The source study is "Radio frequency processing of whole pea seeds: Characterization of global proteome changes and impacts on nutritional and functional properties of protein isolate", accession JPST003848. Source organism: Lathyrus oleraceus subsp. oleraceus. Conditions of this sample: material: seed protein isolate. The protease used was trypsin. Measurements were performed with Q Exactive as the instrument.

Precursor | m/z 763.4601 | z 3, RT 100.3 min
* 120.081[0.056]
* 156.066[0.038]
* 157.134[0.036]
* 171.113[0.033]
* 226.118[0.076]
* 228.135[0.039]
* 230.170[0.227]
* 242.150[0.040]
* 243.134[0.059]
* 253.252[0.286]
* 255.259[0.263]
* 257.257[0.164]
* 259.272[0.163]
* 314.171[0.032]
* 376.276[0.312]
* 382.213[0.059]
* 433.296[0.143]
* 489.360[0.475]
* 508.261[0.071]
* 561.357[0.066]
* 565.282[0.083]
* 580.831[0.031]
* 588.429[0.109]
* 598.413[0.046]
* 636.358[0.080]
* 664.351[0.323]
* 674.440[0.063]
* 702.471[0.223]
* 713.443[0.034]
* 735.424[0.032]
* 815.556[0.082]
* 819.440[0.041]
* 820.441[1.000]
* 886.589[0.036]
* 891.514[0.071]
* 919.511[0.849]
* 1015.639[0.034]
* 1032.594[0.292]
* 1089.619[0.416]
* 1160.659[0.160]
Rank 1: [TMT6plex]-YDGVVGVLGAIEAINVLK[TMT6plex] - almost certain, 99%
Modified residues: a TMT 6/10/11-plex tag on the N-terminus and a TMT 6/10/11-plex tag on K18; Monoisotopic mass: 2287.3557 Da; Bonds covered: 15 of 17; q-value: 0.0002; Protein: Ureidoglycolate hydrolase (KIW84_063668, A0A9D5A541); Protein positions: 107-124; Measured neutral mass: 2287.358 Da
Matched peaks: {"376.276": "y1", "489.360": "y2", "588.429": "y3", "702.471": "y4", "815.556": "y5", "886.589": "y6", "1015.639": "y7", "508.261": "b2", "565.282": "b3", "664.351": "b4", "820.441": "b6", "919.511": "b7", "1032.594": "b8", "1089.619": "b9", "1160.659": "b10", "636.358": "a4", "891.514": "a7", "171.113": "int. LG", "228.135": "int. IN", "242.150": "int. LGA", "243.134": "int. IE", "314.171": "int. AIE", "230.170": "cleaved tag"}